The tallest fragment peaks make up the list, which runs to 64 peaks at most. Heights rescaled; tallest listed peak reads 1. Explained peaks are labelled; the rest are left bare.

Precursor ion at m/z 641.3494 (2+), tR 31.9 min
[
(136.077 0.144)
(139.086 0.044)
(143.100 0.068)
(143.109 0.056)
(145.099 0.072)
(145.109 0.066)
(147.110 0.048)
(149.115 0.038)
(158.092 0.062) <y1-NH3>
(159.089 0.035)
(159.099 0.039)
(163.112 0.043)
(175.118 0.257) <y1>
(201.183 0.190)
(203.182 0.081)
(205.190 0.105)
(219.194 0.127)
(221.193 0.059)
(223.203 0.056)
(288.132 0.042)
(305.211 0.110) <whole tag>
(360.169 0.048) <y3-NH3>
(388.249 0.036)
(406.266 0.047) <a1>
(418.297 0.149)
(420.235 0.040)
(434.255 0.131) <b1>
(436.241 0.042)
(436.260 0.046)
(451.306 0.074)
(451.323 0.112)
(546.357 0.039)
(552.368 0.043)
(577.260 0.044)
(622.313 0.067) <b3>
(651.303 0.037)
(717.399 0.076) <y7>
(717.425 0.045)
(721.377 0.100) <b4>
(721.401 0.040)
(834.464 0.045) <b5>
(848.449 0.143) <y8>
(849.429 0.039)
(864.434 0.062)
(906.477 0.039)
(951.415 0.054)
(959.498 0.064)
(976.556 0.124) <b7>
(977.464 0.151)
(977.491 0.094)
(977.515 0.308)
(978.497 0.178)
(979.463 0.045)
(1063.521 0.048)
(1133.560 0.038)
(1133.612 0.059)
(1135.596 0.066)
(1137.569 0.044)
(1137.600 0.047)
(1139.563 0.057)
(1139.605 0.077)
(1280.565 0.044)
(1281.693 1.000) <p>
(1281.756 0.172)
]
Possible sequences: {"(+304.21)-EMGVIAAMR": "99%"}
Formula: C47[13C]7H96N15[15N]O15S2
Precursor mass error: -3.5 ppm
Bonds covered: 7 of 8
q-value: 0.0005
From protein: Cold shock domain containing E1 (CSDE1, A0ABI7YGP8)
Position in protein: 364-372
Taxon: Felis catus
Neutral mass: 1280.684 Da

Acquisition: The biological material was derived from Felis catus. Enzyme: trypsin. Spectrometer: TripleTOF 5600.